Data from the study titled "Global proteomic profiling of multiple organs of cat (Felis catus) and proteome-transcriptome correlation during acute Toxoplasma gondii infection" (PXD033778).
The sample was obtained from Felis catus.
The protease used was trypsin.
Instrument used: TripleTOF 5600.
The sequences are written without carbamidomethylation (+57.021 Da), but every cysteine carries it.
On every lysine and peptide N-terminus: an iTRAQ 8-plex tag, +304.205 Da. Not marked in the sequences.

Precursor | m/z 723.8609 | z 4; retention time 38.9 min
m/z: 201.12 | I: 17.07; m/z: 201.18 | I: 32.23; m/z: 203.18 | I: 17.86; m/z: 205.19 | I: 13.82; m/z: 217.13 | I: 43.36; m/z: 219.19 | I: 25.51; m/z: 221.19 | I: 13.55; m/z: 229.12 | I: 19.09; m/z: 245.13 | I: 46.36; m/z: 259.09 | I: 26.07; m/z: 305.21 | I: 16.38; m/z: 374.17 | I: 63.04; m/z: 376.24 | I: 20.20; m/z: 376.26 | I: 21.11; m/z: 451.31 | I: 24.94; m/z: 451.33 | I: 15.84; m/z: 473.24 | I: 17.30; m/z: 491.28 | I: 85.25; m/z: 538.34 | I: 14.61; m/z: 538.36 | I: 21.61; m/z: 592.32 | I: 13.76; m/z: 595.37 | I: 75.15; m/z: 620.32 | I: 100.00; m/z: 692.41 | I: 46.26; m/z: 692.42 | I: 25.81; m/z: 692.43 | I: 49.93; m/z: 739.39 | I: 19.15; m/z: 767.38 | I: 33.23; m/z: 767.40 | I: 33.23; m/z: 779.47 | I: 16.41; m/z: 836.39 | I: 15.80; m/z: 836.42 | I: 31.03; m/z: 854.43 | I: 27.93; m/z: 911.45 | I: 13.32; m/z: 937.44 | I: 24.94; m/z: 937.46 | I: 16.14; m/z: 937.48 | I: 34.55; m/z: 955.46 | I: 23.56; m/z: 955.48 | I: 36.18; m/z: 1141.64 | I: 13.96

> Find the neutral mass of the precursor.
2891.414 Da, the result of (m/z minus 1.00728) times 4.

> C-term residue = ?
K, that is, lysine.

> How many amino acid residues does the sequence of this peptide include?
A total of 21 residues.

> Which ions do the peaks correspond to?
y1: 451.31
y2: 538.36
y3: 595.37
y4: 692.42
b1: 376.26
b2: 491.28
b3: 620.32
b4: 767.40
b5: 854.43
b6: 955.46
b5-H2O: 836.42
b6-H2O: 937.46
a3: 592.32
a4: 739.39
int EV: 229.12
int EE: 259.09
int PFE: 374.17
int PFEV: 473.24

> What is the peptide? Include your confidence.
#1 ADEFSTPFEVEEVDDVSPGSK	0.99

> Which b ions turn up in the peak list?
b1, b2, b3, b4, b5 and b6.

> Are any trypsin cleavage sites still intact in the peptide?
None.

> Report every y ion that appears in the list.
y1, y2, y3 and y4.